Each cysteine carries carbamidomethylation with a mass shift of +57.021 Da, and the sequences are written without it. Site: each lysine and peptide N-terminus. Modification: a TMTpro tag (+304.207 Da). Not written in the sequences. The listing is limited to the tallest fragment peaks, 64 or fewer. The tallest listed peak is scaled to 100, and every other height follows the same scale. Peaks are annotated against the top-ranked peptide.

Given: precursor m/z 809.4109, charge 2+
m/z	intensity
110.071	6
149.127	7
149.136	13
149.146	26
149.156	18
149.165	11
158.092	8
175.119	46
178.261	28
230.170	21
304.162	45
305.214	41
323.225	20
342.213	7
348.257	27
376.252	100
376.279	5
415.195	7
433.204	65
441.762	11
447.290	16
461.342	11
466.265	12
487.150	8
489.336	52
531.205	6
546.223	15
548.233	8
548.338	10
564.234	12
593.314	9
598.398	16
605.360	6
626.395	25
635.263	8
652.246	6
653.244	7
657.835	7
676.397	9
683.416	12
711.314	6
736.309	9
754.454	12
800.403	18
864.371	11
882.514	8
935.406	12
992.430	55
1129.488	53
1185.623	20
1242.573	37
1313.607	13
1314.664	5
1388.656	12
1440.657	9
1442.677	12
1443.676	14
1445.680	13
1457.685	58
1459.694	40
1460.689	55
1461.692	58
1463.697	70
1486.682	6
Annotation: 376.252 [b1], 433.204 [y3], 992.430 [y9], 1129.488 [y10], 489.336 [b2], 175.119 [y1], 304.162 [y2], 305.214 [cleaved tag], 1242.573 [y11], 348.257 [a1], 626.395 [b3], 1185.623 [b9], 800.403 [prec-H2O++], 598.398 [a3], 683.416 [b4], 754.454 [b5], 935.406 [y8], 441.762 [b6++], 864.371 [y7], 461.342 [a2], 593.314 [b9++], 736.309 [y6], 548.233 [y4], 882.514 [b6], 158.092 [y1-NH3], 635.263 [y5], 415.195 [y3-H2O], 657.835 [b10++], 531.205 [y4-NH3], 110.071 [imm. H], 1314.664 [b10]
First choice: ALHGAQTSDEER
Confidence in the match: confident, 99%
Molecular formula: C60[13C]7H109N19[15N]2O25
Theoretical neutral mass: 1616.8079 Da
Mass error: -0.4 ppm
Backbone bonds with an ion: 11 of 11
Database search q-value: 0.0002
From protein: SRA stem-loop-interacting RNA-binding protein, mitochondrial (Slirp, Q9D8T7)
Residues: 98-109
Order taken from the database: none

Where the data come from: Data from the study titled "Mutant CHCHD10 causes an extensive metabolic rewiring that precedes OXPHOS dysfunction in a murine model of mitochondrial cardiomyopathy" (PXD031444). The material is from Mus musculus. Conditions of this sample: material: heart. Protein digestion was performed with trypsin. Setup: Orbitrap Fusion Lumos, HCD.